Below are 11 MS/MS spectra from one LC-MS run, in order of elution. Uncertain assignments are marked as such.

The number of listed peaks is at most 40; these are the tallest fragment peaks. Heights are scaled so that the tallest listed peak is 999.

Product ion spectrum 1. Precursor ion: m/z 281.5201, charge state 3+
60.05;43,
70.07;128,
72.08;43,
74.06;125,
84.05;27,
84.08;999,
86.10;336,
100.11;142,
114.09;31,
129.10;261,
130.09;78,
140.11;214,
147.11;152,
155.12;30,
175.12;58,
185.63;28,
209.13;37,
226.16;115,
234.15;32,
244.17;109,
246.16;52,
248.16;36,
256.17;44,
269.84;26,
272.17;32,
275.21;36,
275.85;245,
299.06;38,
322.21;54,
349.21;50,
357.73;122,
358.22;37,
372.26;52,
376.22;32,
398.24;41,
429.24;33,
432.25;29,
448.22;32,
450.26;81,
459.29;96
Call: K[Propionyl]ASKPKK
ID confidence: 0.60
Lower-ranked matches: KASK[Propionyl]PKK (confidence 0.25)
Localization is not certain.
Species: Homo sapiens
Peak labels (first sequence): 60.05: immonium S, 70.07: immonium P, 74.06: y1^2+, 84.08: immonium K-NH3, 129.10: y1-H2O, 130.09: y1-NH3, 147.11: y1, 256.17: b2, 275.21: y2, 275.85: precursor-NH3^3+, 372.26: y3

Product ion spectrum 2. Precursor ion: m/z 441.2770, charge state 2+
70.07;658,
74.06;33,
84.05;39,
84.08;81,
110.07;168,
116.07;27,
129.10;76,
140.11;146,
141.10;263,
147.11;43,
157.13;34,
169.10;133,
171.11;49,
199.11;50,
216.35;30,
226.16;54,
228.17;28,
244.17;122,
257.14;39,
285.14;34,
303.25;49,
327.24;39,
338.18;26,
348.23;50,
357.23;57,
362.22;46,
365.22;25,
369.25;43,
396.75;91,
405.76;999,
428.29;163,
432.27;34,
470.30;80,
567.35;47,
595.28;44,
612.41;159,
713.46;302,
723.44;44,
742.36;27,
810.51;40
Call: APTK[Propionyl]K[Propionyl]PK
ID confidence: 0.90
Lower-ranked matches: none in contention
Modifications: propionylation on K4 and propionylation on K5; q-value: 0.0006; Species: Homo sapiens
Peak labels: 70.07: immonium P, 74.06: immonium T, 84.08: immonium K-NH3, 129.10: y1-H2O, 141.10: a2, 147.11: y1, 169.10: b2, 171.11: int PT-CO, 199.11: int PT, 226.16: y2-H2O, 244.17: y2, 348.23: y5-H2O^2+, 357.23: y5^2+, 369.25: int K[Propionyl]K[Propionyl], 396.75: y6-H2O^2+, 405.76: y6^2+, 428.29: y3, 432.27: precursor-H2O^2+, 470.30: int TK[Propionyl]K[Propionyl], 567.35: int PTK[Propionyl]K[Propionyl], 612.41: y4, 713.46: y5, 810.51: y6

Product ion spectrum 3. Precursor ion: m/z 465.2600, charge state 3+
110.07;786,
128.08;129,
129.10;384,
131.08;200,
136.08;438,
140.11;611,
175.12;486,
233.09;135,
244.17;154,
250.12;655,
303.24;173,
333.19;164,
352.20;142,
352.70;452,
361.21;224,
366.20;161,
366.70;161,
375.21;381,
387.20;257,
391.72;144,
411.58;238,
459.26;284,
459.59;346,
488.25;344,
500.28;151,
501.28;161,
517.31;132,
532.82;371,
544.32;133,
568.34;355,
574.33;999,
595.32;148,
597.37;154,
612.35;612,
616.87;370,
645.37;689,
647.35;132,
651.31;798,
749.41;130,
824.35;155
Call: QIRVDHAGK[Propionyl]SAR
ID confidence: 0.90
Lower-ranked matches: none in contention
Modifications: propionylation on K9; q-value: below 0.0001; Species: Homo sapiens
Peak labels: 110.07: immonium H, 175.12: y1, 333.19: y3, 366.20: b6-H2O^2+, 366.70: b6-NH3^2+, 375.21: b6^2+, 391.72: y7^2+, 459.26: precursor-H2O^3+, 459.59: precursor-NH3^3+, 500.28: y4-NH3, 517.31: y4, 574.33: y5, 595.32: b5-NH3, 612.35: b5, 645.37: y6, 749.41: b6

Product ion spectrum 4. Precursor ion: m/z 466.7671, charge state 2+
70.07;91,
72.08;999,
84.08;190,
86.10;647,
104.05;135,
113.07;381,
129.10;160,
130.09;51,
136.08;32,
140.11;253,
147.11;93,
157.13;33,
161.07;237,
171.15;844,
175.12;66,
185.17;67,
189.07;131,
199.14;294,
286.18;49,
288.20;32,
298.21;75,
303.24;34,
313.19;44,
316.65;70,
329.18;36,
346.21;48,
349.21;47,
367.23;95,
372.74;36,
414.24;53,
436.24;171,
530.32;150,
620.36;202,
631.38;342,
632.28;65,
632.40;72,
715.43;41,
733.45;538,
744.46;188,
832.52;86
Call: GMITK[Propionyl]QAK
ID confidence: 0.90
Lower-ranked matches: none in contention
Modifications: propionylation on K5; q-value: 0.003; Species: Homo sapiens
Peak labels: 84.08: immonium K-NH3, 86.10: immonium L/I, 104.05: immonium M, 129.10: y1-H2O, 130.09: y1-NH3, 147.11: y1, 161.07: a2, 189.07: b2, 329.18: y3-NH3, 346.21: y3, 372.74: y6^2+, 414.24: int TK[Propionyl]Q, 631.38: y5, 744.46: y6

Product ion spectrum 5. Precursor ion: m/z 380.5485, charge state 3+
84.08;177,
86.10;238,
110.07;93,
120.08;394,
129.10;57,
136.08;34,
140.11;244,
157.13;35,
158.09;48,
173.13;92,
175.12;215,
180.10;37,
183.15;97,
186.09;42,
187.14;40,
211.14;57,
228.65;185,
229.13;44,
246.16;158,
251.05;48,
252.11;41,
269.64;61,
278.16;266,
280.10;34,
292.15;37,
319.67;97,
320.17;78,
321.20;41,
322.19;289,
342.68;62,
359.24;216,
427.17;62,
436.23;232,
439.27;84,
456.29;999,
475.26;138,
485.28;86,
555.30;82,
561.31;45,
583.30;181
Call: K[Propionyl]HNFTPLAR
ID confidence: 0.80
Lower-ranked matches: [Propionyl]-KHNFTPLAR (confidence 0.10)
Localization is not certain.
Species: Homo sapiens
Peak labels (first sequence): 86.10: immonium L/I, 110.07: immonium H, 120.08: immonium F, 157.13: a1, 158.09: y1-NH3, 175.12: y1, 183.15: int PL-CO, 211.14: int PL, 228.65: y4^2+, 229.13: y2-NH3, 246.16: y2, 252.11: int HN, 292.15: b4^2+, 322.19: b2, 342.68: b5^2+, 359.24: y3, 436.23: b3, 439.27: y4-NH3, 456.29: y4, 555.30: a4, 583.30: b4

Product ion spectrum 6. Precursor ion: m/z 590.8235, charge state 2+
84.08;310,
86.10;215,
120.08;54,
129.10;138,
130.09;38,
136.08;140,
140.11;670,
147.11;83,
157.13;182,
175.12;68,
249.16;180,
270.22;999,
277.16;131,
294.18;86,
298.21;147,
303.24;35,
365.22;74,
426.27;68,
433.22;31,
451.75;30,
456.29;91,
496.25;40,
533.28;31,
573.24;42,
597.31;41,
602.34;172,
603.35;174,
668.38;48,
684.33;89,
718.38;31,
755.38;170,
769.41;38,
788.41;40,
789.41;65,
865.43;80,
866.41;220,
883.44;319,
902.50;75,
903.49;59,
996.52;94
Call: K[Propionyl]IQASTMAFK
ID confidence: 0.90
Lower-ranked matches: none in contention
Modifications: propionylation on K1; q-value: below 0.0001; Species: Homo sapiens
Peak labels: 84.08: immonium K-NH3, 86.10: immonium L/I, 120.08: immonium F, 129.10: y1-H2O, 130.09: y1-NH3, 147.11: y1, 157.13: a1, 270.22: a2, 277.16: y2-NH3, 294.18: y2, 298.21: b2, 365.22: y3, 426.27: b3, 433.22: y8-H2O^2+, 496.25: y4, 597.31: y5, 755.38: y7, 865.43: y8-H2O, 866.41: y8-NH3, 883.44: y8, 996.52: y9

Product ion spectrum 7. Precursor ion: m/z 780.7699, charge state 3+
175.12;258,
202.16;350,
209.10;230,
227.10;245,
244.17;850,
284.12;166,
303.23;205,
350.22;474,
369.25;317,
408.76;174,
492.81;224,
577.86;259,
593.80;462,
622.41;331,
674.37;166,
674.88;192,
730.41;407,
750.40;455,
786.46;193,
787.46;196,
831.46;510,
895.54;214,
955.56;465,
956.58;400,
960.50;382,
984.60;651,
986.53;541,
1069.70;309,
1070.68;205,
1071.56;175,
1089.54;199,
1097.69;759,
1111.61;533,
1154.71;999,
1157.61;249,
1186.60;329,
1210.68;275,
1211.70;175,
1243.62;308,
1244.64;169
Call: K[Propionyl]K[Propionyl]PRPPPALGPEETSASAGLPK
ID confidence: 0.45
Lower-ranked matches: [Propionyl]-KK[Propionyl]PRPPPALGPEETSASAGLPK (confidence 0.40)
Localization is not certain.
Species: Homo sapiens
Peak labels (first sequence): 227.10: int PE, 244.17: y2, 284.12: int GPE, 369.25: b2, 408.76: b6^2+, 492.81: b8^2+, 577.86: b10^2+, 593.80: y12^2+, 622.41: b4, 730.41: y8, 831.46: y9, 960.50: y10, 984.60: b8, 986.53: y20^2+, 1089.54: y11, 1097.69: b9, 1154.71: b10, 1186.60: y12, 1243.62: y13

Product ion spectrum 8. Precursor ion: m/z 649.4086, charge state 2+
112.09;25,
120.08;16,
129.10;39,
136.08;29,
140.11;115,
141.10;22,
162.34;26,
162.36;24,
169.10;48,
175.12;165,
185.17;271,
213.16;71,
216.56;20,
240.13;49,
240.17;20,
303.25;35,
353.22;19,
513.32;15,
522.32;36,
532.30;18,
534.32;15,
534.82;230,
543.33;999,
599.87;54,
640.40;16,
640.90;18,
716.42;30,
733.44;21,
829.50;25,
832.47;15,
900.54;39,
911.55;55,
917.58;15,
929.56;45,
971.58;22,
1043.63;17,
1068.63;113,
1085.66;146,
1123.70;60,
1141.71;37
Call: VIPAALK[Propionyl]AFRR
ID confidence: 0.90
Lower-ranked matches: none in contention
Modifications: propionylation on K7; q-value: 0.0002; Species: Homo sapiens
Peak labels: 112.09: immonium R-NH3, 120.08: immonium F, 141.10: int PA-CO, 169.10: int PA, 175.12: y1, 185.17: a2, 213.16: b2, 240.13: int PAA, 353.22: int IPAA, 532.30: y4-NH3, 534.82: y9-NH3^2+, 543.33: y9^2+, 599.87: y10^2+, 640.40: precursor-H2O^2+, 640.90: precursor-NH3^2+, 716.42: y5-NH3, 733.44: y5, 829.50: y6-NH3, 900.54: y7-NH3, 971.58: y8-NH3, 1068.63: y9-NH3, 1085.66: y9, 1123.70: b10

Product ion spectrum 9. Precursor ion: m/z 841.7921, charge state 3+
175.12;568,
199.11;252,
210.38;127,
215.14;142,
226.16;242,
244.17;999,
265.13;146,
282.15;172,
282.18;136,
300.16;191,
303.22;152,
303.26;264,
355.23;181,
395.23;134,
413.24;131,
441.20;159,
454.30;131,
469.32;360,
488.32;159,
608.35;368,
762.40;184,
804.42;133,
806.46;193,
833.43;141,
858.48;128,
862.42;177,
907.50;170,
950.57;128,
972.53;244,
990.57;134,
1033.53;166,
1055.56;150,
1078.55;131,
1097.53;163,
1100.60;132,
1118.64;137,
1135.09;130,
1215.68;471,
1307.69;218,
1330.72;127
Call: TPTLYLDFKLDPGAK[Propionyl]HSQPIPK isolated at M+1
ID confidence: 0.90
Lower-ranked matches: none in contention
Modifications: propionylation on K15; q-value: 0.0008; Species: Homo sapiens
Peak labels: 199.11: b2, 215.14: int TL, 226.16: y2-H2O, 244.17: y2, 282.15: b3-H2O, 300.16: b3, 395.23: b4-H2O, 413.24: b4, 454.30: y4, 608.35: y11^2+, 804.42: b7, 806.46: y7, 990.57: y8, 1055.56: y18^2+, 1100.60: y10-H2O, 1118.64: y10, 1215.68: y11, 1307.69: b11, 1330.72: y12

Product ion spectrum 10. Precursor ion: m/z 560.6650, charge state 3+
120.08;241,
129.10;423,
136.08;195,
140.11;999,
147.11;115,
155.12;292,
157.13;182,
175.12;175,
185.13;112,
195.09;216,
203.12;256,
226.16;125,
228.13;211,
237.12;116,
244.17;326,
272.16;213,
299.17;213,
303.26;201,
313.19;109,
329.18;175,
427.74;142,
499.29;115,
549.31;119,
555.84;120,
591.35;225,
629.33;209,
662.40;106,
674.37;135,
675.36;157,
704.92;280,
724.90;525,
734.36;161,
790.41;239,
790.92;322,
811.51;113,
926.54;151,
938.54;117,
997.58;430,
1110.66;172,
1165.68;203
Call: SK[Propionyl]GAVAIADAIRGGLPK
ID confidence: 0.90
Lower-ranked matches: none in contention
Modifications: propionylation on K2; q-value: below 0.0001; Species: Homo sapiens
Peak labels: 129.10: y1-H2O, 147.11: y1, 226.16: y2-H2O, 228.13: int GAV, 244.17: y2, 272.16: b2, 299.17: int GAVA, 313.19: int K[Propionyl]GA, 329.18: b3, 555.84: y11^2+, 591.35: y12^2+, 704.92: y15^2+, 811.51: y8, 926.54: y9, 997.58: y10, 1110.66: y11

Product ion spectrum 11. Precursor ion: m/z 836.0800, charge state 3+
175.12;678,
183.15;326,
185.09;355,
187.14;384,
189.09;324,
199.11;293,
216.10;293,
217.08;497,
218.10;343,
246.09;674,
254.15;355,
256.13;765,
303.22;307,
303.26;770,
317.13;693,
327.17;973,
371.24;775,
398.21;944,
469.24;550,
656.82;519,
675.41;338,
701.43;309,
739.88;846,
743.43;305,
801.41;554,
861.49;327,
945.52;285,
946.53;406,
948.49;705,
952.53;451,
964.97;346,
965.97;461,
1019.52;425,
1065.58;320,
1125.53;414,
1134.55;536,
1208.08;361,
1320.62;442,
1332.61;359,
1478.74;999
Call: NMAYYK[Propionyl]SLPGAEDYIKDLETK isolated at M+1
ID confidence: 0.35
Lower-ranked matches: none in contention
Peak labels: 218.10: a2, 246.09: b2, 317.13: b3, 739.88: y13^2+, 1478.74: y13

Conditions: Organism of origin: Homo sapiens. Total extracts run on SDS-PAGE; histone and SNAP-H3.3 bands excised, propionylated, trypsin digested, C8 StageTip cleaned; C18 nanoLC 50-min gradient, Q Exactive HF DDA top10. Sample conditions: strain: U2OS; material: cells (histone gel bands from total extract). The peptides result from digestion with trypsin. Fragment spectra were generated by HCD and measured on Q Exactive HF.